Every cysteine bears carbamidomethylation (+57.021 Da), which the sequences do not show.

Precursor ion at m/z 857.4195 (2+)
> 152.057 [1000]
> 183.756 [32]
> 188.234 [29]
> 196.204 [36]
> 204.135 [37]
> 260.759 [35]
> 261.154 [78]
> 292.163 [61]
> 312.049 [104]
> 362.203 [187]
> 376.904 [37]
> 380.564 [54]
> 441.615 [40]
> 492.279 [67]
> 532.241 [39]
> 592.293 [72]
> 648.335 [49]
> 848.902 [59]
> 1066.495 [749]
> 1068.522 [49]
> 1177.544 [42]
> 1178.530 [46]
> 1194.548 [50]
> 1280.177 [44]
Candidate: KYEVQPDYVTETGGK
Confidence: very strong, 99%
PTMs: none | Chemical formula: C76H116N18O27 | Precursor mass error: -0.7 ppm | Matched intensity: 46% | Backbone bonds with an ion: 7 of 14 | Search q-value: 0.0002 | Precursor neutral mass: 1712.824 Da
Ion assignments:
y(2)	204.135
y(3)	261.154
y(4)	362.203
y(6)	592.293
y(10)	1066.495
y(11)	1194.548
b(2)	292.163
b(5)	648.335
y(11)-17	1177.544
prec-17(2+)	848.902

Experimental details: The specimen is from Caenorhabditis elegans. Sample details: material: whole worm lysate, RNA bait pulldown; time: gravid adult; medium: NGM plates with E. coli HB101. Digest: trypsin. Acquisition was done on Q Exactive. Note that fragments of known charge are reported as if singly charged.